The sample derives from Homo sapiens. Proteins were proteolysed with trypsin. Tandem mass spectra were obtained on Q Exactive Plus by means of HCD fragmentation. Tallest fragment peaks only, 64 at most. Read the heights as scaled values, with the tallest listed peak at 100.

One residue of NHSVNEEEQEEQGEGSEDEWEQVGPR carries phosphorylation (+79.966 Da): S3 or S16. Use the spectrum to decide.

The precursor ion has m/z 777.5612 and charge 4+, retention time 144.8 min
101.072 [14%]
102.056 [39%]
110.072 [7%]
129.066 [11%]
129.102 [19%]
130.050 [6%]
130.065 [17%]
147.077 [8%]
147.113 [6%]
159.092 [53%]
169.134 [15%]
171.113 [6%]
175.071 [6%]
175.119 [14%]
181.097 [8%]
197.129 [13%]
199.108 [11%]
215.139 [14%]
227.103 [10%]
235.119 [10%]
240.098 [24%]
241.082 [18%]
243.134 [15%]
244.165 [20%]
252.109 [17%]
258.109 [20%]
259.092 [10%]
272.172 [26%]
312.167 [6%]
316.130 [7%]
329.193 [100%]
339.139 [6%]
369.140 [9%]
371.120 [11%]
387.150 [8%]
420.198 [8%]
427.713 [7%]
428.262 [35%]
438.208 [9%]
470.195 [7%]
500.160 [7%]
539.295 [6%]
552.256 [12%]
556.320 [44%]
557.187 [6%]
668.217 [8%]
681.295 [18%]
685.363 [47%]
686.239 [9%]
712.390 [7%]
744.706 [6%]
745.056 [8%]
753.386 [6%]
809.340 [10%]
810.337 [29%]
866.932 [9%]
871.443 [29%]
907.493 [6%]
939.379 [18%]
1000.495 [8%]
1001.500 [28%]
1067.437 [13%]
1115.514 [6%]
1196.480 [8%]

The ions b6+ at 681.295, b7+ at 810.337 and b8+ at 939.379 fit S16 and not S3. S16 carries the modification: NHSVNEEEQEEQGEGS[Phospho]EDEWEQVGPR.

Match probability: 0.99
Fragment matches:
* 175.119 = y1+
* 272.172 = y2+
* 329.193 = y3+
* 428.262 = y4+
* 556.320 = y5+
* 685.363 = y6+
* 871.443 = y7+
* 1000.495 = y8+
* 1115.514 = y9+
* 252.109 = b2+
* 339.139 = b3+
* 438.208 = b4+
* 552.256 = b5+
* 681.295 = b6+
* 810.337 = b7+
* 939.379 = b8+
* 470.195 = b8++
* 1067.437 = b9+
* 1196.480 = b10+
* 312.167 = y3-NH3+
* 539.295 = y5-NH3+
* 427.713 = y7-NH3++
* 420.198 = b4-H2O+
* 240.098 = int. EQ-H2O
* 241.082 = int. EE-H2O
* 258.109 = int. EQ
* 259.092 = int. EE
* 316.130 = int. EW
* 369.140 = int. EEQ-H2O
* 387.150 = int. EEQ
* 101.072 = imm Q
* 102.056 = imm E
* 110.072 = imm H
* 159.092 = imm W